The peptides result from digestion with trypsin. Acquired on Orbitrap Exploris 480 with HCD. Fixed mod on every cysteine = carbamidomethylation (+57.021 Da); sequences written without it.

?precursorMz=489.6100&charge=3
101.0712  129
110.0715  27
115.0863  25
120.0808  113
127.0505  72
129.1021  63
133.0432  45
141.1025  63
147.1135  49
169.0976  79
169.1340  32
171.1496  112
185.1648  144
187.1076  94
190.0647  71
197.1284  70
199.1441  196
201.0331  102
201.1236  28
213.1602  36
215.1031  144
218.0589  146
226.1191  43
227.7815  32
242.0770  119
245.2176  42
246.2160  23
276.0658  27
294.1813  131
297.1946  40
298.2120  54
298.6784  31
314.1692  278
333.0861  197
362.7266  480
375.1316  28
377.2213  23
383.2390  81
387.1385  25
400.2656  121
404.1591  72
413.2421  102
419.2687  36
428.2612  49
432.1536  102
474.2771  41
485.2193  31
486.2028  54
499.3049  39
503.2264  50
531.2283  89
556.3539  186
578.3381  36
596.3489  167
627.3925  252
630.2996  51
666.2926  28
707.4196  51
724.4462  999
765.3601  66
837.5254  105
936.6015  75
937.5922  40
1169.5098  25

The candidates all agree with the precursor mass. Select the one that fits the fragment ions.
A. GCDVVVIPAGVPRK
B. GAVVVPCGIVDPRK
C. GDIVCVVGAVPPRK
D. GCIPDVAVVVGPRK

A, which is GCDVVVIPAGVPRK. Count of matched b and y ions: 14 for A, 2 for B, 4 for C and 4 for D.

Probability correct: 0.99
Assigned peaks: 147.1135 (y1), 400.2656 (y3), 556.3539 (y5), 627.3925 (y6), 724.4462 (y7), 362.7266 (y7++), 837.5254 (y8), 419.2687 (y8++), 936.6015 (y9), 218.0589 (b2), 333.0861 (b3), 432.1536 (b4), 531.2283 (b5), 630.2996 (b6), 129.1021 (y1-H2O), 383.2390 (y3-NH3), 707.4196 (y7-NH3), 190.0647 (a2), 404.1591 (a4), 503.2264 (a5), 141.1025 (int. PA-CO), 169.0976 (int. PA), 169.1340 (int. VP-CO), 171.1496 (int. VV-CO), 185.1648 (int. VI-CO), 187.1076 (int. DV-CO), 197.1284 (int. VP), 199.1441 (int. VV), 213.1602 (int. VI), 215.1031 (int. DV), 226.1191 (int. PAG), 276.0658 (int. CD), 298.2120 (int. VVV), 314.1692 (int. DVV), 375.1316 (int. CDV), 413.2421 (int. DVVV), 578.3381 (int. PAGVPR), 133.0432 (imm. C(cam))